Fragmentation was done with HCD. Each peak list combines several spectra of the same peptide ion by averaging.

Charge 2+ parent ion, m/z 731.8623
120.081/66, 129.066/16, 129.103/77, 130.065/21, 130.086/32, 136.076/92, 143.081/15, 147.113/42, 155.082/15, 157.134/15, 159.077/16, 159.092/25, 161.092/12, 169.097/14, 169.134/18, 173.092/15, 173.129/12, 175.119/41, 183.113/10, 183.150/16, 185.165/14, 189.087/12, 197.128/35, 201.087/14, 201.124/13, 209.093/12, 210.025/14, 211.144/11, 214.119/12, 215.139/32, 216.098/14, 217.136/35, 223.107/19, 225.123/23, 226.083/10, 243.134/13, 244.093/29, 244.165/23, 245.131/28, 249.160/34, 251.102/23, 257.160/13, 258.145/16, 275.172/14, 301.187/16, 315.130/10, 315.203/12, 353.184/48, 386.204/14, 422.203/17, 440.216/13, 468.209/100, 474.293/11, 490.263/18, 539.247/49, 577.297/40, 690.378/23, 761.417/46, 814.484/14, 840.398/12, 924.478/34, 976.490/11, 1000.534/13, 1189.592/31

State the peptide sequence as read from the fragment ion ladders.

The precursor at m/z 731.8623, charge 2+, has a neutral mass of 1461.710 Da.

y series | from C-terminus | start H2O + H+ (19.018):
y1 147.113: +128.095 = K
y2 275.172: +128.059 = Q
y4 490.263: +215.091 = a gap (could be N + T, or Q + S, in either order)
y5 577.297: +87.034 = S
y6 690.378: +113.081 = L/I
y7 761.417: +71.039 = A
y8 924.478: +163.061 = Y
MH+ exceeds the last y ion by 538.24, corresponding to a gap, left open

With a proton (1.007) as the starting point, the b ladder from the N-terminus reads:
b? 225.123: +224.116 = a gap, left open
b? 353.184: +128.061 = Q
b? 468.209: +115.025 = D
b? 539.247: +71.038 = A

Result: <gap 224.116>QDAYALS<gap 215.091>QK, incomplete where a mass is shown. Each L may be isoleucine.

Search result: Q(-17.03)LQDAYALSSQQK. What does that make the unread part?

- Q(-17.03)L: calculated 224.116, observed 224.116
- SQ: calculated 215.091, observed 215.091
Whole peptide: calculated 1461.710 Da, measured 1461.710.

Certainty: very high
Fragment annotation:
147.11	y1
275.17	y2
490.26	y4
577.30	y5
690.38	y6
761.42	y7
924.48	y8
225.12	b2
353.18	b3
468.21	b4
539.25	b5
129.10	y1-H2O
130.09	y1-NH3
257.16	y2-H2O
258.15	y2-NH3
386.20	y3-NH3
197.13	a2
440.22	a4
173.13	int. LS-CO
183.11	int. LS-H2O
201.12	int. LS
216.10	int. SQ
244.09	int. QD
315.13	int. QDA
136.08	imm Y